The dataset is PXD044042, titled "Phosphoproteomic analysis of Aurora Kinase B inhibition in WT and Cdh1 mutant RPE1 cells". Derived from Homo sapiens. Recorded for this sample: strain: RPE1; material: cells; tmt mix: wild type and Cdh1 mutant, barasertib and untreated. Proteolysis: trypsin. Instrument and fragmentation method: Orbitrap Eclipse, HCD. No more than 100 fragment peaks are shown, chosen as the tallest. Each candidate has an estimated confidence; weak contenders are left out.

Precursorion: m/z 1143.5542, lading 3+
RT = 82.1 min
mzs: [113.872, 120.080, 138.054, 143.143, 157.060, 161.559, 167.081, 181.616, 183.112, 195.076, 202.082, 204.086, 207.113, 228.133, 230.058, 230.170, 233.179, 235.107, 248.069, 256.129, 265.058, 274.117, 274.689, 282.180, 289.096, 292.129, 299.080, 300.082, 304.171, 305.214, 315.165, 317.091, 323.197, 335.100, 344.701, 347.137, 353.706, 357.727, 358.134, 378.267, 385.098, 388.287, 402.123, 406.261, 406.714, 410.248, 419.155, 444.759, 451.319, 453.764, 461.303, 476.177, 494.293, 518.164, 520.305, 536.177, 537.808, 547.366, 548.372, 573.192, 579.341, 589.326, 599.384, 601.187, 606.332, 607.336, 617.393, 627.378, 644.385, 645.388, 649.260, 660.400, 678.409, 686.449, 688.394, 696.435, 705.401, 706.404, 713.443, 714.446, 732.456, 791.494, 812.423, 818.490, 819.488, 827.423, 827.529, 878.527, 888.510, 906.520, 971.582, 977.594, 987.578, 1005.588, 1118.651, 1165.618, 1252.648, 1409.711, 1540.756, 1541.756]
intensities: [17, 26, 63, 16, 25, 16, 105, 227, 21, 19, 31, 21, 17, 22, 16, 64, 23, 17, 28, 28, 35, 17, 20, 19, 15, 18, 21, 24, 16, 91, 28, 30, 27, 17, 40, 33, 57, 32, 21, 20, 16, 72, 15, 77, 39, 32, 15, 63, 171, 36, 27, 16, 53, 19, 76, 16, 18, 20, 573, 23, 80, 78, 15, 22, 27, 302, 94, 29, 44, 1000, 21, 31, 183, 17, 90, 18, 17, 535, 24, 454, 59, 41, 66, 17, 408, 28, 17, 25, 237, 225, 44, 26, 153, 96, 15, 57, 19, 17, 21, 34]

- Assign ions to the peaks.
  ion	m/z
y2	548.372
b4	706.404
y4-H3PO4	714.446
b5	819.488
b3	607.336
b6-H2O	888.510
b6	906.520
a4	678.409
y1	451.319
b7-H2O	987.578
b7	1005.588
y3-H3PO4	617.393
intact tag	305.214
b4-H2O	688.394
a3	579.341
b3-H2O	589.326
b1	406.261
b2	520.305
y4	812.423
b8	1165.618
y7-H3PO4	971.582
a5	791.494
y4++	406.714
int PS[+79.9663]	265.058
b12 M+1	1541.756
int SVC[+57.0215]	347.137
y4-H3PO4++	357.727
int NS	202.082
int C[+57.0215]SS-H2O	317.091
int C[+57.0215]S	248.069
int SNL	315.165
a7	977.594
imm F	120.080
a6	878.527
int NL	228.133
int AGND	358.134
b12	1540.756
a1	378.267
y2++	274.689
b9	1252.648
int SFG	292.129
int SF	235.107
int SFG-H2O	274.117
int SF-CO	207.113
y5-H3PO4	827.529
int C[+57.0215]SS	335.100
int C[+57.0215]S-H2O	230.058
int GNDD	402.123
y8-H3PO4	1118.651

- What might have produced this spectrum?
  [+304.2071]-TNSVISVC[+57.0215]SSSNLAGNDDSFGSLPS[+79.9663]PK[+304.2071] (0.99)